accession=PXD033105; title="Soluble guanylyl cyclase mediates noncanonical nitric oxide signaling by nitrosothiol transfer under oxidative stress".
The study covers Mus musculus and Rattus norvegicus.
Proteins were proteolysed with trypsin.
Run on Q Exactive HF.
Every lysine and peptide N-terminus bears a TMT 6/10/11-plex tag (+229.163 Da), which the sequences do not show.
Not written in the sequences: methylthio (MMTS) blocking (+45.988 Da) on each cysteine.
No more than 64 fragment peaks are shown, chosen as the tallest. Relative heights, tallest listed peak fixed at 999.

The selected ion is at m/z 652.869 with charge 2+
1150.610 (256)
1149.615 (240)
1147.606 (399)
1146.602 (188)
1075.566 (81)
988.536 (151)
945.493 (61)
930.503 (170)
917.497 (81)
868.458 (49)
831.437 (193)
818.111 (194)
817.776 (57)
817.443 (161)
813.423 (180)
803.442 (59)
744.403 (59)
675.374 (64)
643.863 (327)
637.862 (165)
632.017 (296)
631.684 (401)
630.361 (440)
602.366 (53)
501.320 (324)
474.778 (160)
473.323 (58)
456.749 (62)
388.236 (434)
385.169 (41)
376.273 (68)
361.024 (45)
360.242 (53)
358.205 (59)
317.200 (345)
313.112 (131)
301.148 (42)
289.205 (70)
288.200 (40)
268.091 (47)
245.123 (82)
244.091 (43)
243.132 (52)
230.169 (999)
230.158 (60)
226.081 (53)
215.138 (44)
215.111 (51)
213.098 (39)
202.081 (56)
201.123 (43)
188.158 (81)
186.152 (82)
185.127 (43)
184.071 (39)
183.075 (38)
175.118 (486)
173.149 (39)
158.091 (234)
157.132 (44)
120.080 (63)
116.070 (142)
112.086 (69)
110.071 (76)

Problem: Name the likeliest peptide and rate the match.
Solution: SALENSVLSR (confidence 99%)

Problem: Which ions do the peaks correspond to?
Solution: y1+ +R (175.12), y6+ (675.37), y8+ +LE (917.50), y9+ +A (988.54), b1+ +S (317.20), b2+ +A (388.24), b3+ +L (501.32), b4+ +E (630.36), b5+ +N (744.40), b6+ +S (831.44), b7+ +V (930.50), y1-NH3+ (158.09), y2-NH3+ (245.12), y3-NH3+ (358.21), b6-H2O+ (813.42), a1+ (289.21), a2+ (360.24), a3+ (473.32), a4+ (602.37), a6+ (803.44), p-H2O++ (643.86), int AL-CO (157.13), int NS-H2O (184.07), int AL (185.13), int LS (201.12), int NS (202.08), int LE-CO (215.14), int EN-H2O (226.08), int LE (243.13), int EN (244.09), int NSV (301.15), imm(R-NH3) (112.09), tag ion (230.17)

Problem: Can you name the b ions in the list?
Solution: b1, b2, b3, b4, b5, b6 and b7.

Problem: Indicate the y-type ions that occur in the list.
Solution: y1, y6, y8 and y9.

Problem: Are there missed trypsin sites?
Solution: No missed cleavages.

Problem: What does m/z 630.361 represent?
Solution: m/z 630.361 = b4+; the first 4 residues (SALE), charge 1+.